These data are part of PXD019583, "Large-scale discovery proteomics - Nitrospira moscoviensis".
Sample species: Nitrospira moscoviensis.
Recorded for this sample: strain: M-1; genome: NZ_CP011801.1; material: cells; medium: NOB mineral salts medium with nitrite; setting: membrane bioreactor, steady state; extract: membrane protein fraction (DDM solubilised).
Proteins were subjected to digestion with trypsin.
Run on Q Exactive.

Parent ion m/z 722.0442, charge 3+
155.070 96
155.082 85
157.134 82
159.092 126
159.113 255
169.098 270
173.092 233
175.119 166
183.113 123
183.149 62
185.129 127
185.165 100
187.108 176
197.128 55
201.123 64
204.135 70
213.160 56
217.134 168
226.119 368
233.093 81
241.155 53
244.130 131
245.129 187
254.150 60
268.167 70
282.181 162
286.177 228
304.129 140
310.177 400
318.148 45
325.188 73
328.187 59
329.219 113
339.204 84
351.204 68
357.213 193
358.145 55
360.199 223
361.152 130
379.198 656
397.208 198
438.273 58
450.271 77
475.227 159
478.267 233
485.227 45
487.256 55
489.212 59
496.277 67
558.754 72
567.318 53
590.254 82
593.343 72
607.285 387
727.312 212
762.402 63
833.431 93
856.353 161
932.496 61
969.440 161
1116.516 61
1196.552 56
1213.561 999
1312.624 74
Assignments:
AT-H2O internal: 155.082
AL-CO internal: 157.134
VS-CO internal: 159.113
VS-H2O internal: 169.098
AT internal: 173.092
y1: 175.119
a2: 183.113
AL internal: 185.129
LV-CO internal: 185.165
VS internal: 187.108
VP internal: 197.128
LV internal: 213.160
PF-CO internal: 217.134
ATA-H2O internal: 226.119
ATA internal: 244.130
PF internal: 245.129
VVS-H2O internal: 268.167
a3: 282.181
VVS internal: 286.177
b3: 310.177
VSVA internal: 357.213
y3: 360.199
b4-H2O: 379.198
b4: 397.208
y4: 475.227
b5-H2O: 478.267
y8++: 485.227
PFLE internal: 487.256
b5: 496.277
y9++: 558.754
b6: 567.318
y5: 590.254
y10++: 607.285
y6: 727.312
y7: 856.353
y8: 969.440
y9: 1116.516
y10: 1213.561
y11: 1312.624
First choice: [Gln->pyro-Glu]-QVVSVATALVPFLEHDDANR
Chance of being right: 0.99
Chemical formula: C96H150N26O31; Mass error: +6.8 ppm; Bonds covered: 14 of 19; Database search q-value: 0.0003; Source protein: DNA-directed RNA polymerase subunit beta (rpoB, A0A0K2GAJ6); Position in protein: 666-685; Neutral mass: 2163.111 Da; Residues the ladder does not order: Q1-V3, T7-L9, A18-N19